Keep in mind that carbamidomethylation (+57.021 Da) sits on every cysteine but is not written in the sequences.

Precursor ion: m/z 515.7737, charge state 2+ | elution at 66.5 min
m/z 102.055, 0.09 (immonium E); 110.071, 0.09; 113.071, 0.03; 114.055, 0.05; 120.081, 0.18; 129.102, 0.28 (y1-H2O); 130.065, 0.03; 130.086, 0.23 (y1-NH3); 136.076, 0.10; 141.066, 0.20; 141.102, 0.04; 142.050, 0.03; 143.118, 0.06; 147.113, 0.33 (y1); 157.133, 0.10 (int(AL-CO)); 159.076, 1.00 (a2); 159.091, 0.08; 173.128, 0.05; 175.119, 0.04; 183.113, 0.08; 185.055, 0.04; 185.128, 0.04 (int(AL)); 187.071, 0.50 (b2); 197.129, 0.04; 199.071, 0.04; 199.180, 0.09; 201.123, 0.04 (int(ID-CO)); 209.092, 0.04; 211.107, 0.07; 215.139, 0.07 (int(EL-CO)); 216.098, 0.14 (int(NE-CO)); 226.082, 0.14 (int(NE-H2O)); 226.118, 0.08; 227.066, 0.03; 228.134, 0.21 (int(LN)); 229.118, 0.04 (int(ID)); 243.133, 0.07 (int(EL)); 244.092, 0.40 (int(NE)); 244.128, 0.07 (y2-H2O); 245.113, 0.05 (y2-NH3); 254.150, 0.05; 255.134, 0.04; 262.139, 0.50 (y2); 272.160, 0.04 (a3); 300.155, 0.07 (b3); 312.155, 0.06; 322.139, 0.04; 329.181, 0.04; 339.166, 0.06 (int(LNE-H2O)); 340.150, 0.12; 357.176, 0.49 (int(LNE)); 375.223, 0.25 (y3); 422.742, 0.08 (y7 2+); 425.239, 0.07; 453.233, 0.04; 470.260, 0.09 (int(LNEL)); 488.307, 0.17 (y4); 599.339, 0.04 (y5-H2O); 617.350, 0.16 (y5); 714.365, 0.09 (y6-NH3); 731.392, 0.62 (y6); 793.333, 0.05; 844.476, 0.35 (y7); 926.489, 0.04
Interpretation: DALNELIDK
Chance of being right: 99%
Elemental formula: C44H75N11O17; Calculated mass: 1029.5342 Da; Precursor error: -1.4 ppm; Intensity explained: 77%; Bonds covered: 7 of 8; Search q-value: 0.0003; Precursor neutral mass: 1029.533 Da

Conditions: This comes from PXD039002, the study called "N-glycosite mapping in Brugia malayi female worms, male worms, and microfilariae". Biological source: Brugia malayi. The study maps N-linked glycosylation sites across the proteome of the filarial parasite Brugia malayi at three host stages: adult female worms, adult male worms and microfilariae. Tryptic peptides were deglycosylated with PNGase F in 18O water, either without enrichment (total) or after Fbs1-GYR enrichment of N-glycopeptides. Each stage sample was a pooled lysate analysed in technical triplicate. Sample conditions: material: microfilariae; time: microfilariae; treatment: PNGase F deglycosylation in 18O water; extract: total tryptic peptides (no enrichment). Protease for the digest: trypsin. For these measurements the instrument was Q Exactive and fragmentation was done by HCD.